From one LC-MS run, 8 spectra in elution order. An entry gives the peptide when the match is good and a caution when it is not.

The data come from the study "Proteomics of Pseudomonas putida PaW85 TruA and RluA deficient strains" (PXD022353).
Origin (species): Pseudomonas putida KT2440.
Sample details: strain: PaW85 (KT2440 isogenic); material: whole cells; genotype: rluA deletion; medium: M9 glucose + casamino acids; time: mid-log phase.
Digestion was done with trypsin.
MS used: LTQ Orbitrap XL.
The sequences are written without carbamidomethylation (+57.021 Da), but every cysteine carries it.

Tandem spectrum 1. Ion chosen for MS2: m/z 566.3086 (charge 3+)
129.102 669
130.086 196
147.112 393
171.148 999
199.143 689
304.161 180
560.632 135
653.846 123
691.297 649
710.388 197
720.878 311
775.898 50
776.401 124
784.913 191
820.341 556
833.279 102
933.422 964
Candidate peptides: {"KQLEHGQRVTELMK": 0.90}
Protein match: ATP synthase subunit alpha (atpA, Q88BX2)
Neutral mass: 1695.904 Da
Assigned peaks:
129.102 669 y1-H2O
130.086 196 y1-NH3
147.112 393 y1
171.148 999 ?
199.143 689 ?
304.161 180 ?
560.632 135 prec-NH3^3
653.846 123 b11^2
691.297 649 ?
710.388 197 b12^2
720.878 311 y12^2
775.898 50 ?
776.401 124 y13-NH3^2
784.913 191 y13^2
820.341 556 ?
833.279 102 ?
933.422 964 ?

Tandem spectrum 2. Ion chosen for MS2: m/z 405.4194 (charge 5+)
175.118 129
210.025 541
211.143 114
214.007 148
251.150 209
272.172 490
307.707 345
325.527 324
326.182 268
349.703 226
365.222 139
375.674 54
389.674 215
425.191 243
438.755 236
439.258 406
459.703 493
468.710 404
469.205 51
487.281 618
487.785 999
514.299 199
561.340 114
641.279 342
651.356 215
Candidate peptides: {"MRESHHASLPLIHLEPR": 0.99}
Protein match: ParA family protein (PP_5070, Q88CW0)
Neutral mass: 2022.061 Da
Assigned peaks:
175.118 129 y1
210.025 541 ?
211.143 114 int(LP)
214.007 148 ?
251.150 209 int(IH)
272.172 490 y2
307.707 345 ?
325.527 324 y8^3
326.182 268 y5^2
349.703 226 ?
365.222 139 ?
375.674 54 ?
389.674 215 b6^2
425.191 243 b7^2
438.755 236 ?
439.258 406 y7^2
459.703 493 b8-H2O^2
468.710 404 b8^2
469.205 51 ?
487.281 618 ?
487.785 999 y8^2
514.299 199 y4
561.340 114 ?
641.279 342 b5
651.356 215 y5

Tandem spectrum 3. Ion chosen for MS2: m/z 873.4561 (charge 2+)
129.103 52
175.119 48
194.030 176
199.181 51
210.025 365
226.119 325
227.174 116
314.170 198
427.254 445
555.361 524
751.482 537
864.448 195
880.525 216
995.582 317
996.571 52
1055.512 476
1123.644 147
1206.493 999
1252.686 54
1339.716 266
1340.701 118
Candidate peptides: {"ATAYSEKDEPVPLGLR": 0.90}
Protein match: dTDP-4-dehydrorhamnose reductase (PP_0500, Q88QJ2)
Neutral mass: 1744.898 Da
Assigned peaks:
129.103 52 ?
175.119 48 y1
194.030 176 ?
199.181 51 ?
210.025 365 ?
226.119 325 b3-H2O
227.174 116 ?
314.170 198 ?
427.254 445 ?
555.361 524 y5
751.482 537 y7
864.448 195 prec-H2O^2
880.525 216 y8
995.582 317 ?
996.571 52 ?
1055.512 476 ?
1123.644 147 y10
1206.493 999 ?
1252.686 54 y11
1339.716 266 y12
1340.701 118 ?

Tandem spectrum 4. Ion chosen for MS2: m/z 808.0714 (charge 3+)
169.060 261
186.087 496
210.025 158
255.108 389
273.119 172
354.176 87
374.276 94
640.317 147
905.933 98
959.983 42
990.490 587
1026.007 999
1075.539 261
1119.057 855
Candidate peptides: {"GQSVAGLSERNEYEWNLDKVK": 0.90}
Protein match: Thiamine triphosphatase (ygiF, Q88CJ4)
Neutral mass: 2421.192 Da
Assigned peaks:
169.060 261 b2-NH3
186.087 496 b2
210.025 158 ?
255.108 389 b3-H2O
273.119 172 b3
354.176 87 b4-H2O
374.276 94 y3
640.317 147 ?
905.933 98 ?
959.983 42 ?
990.490 587 y16^2
1026.007 999 y17^2
1075.539 261 y18^2
1119.057 855 y19^2

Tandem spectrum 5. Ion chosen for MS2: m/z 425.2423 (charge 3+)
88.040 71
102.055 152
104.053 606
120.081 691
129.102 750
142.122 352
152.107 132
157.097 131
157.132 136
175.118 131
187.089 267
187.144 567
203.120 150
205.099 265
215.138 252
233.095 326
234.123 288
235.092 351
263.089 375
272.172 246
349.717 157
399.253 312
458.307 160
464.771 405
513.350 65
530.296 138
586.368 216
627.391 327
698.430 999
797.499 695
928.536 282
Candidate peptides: {"LTMMVANLKPR": 0.99}
Protein match: Methionine--tRNA ligase (metG, Q88NV7)
Neutral mass: 1272.705 Da
Assigned peaks:
88.040 71 ?
102.055 152 ?
104.053 606 M immonium
120.081 691 ?
129.102 750 ?
142.122 352 ?
152.107 132 ?
157.097 131 ?
157.132 136 ?
175.118 131 y1
187.089 267 ?
187.144 567 a2
203.120 150 ?
205.099 265 int(TM-CO)
215.138 252 b2
233.095 326 int(TM)
234.123 288 ?
235.092 351 int(MM-CO)
263.089 375 int(MM)
272.172 246 y2
349.717 157 y6^2
399.253 312 y7^2
458.307 160 ?
464.771 405 y8^2
513.350 65 y4
530.296 138 y9^2
586.368 216 ?
627.391 327 y5
698.430 999 y6
797.499 695 y7
928.536 282 y8

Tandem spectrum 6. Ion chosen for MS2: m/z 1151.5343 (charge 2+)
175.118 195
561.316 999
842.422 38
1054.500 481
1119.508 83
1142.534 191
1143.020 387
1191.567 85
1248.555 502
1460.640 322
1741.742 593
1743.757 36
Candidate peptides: {"AVQNSWRPDEWQEDAALMR": 0.90}
Protein match: Phosphoribosylformylglycinamidine synthase (purL, Q88P16)
Neutral mass: 2301.054 Da
Assigned peaks:
175.118 195 y1
561.316 999 y5
842.422 38 b7
1054.500 481 b9
1119.508 83 y9
1142.534 191 prec-H2O^2
1143.020 387 prec-NH3^2
1191.567 85 ?
1248.555 502 y10
1460.640 322 y12
1741.742 593 b14
1743.757 36 ?

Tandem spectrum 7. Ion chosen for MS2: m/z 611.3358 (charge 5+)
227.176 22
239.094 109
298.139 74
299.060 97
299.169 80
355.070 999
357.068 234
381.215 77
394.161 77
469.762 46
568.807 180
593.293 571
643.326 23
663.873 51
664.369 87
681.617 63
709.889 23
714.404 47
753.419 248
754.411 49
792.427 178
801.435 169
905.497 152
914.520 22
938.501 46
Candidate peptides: {"MKSHIIDLPTPGSAVAQVVGHISPEDLLK": 0.60}
Neutral mass: 3051.643 Da
Assigned peaks:
227.176 22 ?
239.094 109 ?
298.139 74 ?
299.060 97 ?
299.169 80 int(VAQ)
355.070 999 ?
357.068 234 ?
381.215 77 ?
394.161 77 ?
469.762 46 b8^2
568.807 180 b10^2
593.293 571 ?
643.326 23 ?
663.873 51 ?
664.369 87 ?
681.617 63 ?
709.889 23 ?
714.404 47 y6
753.419 248 y14^2
754.411 49 ?
792.427 178 ?
801.435 169 y7
905.497 152 ?
914.520 22 y8
938.501 46 b8

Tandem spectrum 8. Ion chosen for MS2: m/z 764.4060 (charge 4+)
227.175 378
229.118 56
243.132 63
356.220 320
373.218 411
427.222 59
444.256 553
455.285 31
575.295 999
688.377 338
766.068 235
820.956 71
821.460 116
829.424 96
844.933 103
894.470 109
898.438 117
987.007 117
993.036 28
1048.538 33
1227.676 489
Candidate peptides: {"ILEVSATDIENTQLDGKPLTDLLMAPTR": 0.90}
Protein match: Phosphoribosylformylglycinamidine cyclo-ligase (purM, Q88MA9)
Neutral mass: 3053.595 Da
Assigned peaks:
227.175 378 b2
229.118 56 int(EV)
243.132 63 int(LE)
356.220 320 b3
373.218 411 y3
427.222 59 y4-NH3
444.256 553 y4
455.285 31 b4
575.295 999 y5
688.377 338 y6
766.068 235 ?
820.956 71 y15^2
821.460 116 y15^2 iso1
829.424 96 b8
844.933 103 ?
894.470 109 ?
898.438 117 ?
987.007 117 ?
993.036 28 ?
1048.538 33 y19-NH3^2
1227.676 489 y11